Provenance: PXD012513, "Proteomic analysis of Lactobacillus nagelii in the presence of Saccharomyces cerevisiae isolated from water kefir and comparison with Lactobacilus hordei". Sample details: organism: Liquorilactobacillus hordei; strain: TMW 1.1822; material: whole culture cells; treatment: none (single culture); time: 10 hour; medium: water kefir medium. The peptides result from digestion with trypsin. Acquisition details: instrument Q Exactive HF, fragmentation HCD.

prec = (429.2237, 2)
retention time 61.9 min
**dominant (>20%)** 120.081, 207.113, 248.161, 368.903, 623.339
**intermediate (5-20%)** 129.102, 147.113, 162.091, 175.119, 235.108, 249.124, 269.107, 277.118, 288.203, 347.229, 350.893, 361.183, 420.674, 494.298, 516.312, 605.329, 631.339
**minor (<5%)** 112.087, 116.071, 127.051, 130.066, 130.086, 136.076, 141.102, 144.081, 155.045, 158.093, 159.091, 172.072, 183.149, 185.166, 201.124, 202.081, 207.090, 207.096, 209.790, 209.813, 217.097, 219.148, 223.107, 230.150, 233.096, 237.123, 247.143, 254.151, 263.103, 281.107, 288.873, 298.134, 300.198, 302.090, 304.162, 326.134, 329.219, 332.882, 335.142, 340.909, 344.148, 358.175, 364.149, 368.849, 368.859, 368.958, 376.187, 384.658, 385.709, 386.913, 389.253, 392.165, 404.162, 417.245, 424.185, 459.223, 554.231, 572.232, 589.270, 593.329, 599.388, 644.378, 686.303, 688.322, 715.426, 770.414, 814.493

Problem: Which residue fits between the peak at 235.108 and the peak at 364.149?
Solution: The residue mass of glutamate (E) is 129.043, which matches the gap of 129.041.

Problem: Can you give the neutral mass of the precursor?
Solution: Result 856.433 Da; calc: (m/z − 1.00728) × 2.

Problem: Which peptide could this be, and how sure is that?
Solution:
* SFEFVTK 99%

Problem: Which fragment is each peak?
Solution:
120.08,immonium F
129.10,y1-H2O
130.09,y1-NH3
147.11,y1
201.12,int VT
207.11,a2
217.10,b2-H2O
219.15,int FV-CO
230.15,y2-H2O
235.11,b2
247.14,int FV
248.16,y2
249.12,int FE-CO
277.12,int FE
329.22,y3-H2O
347.23,y3
358.18,int EFV-H2O
364.15,b3
376.19,int EFV
385.71,y6 2+
424.19,int FEF
494.30,y4
605.33,y5-H2O
623.34,y5
770.41,y6

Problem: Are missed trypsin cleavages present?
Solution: Zero.

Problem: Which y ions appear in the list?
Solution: y1, y2, y3, y4, y5 and y6.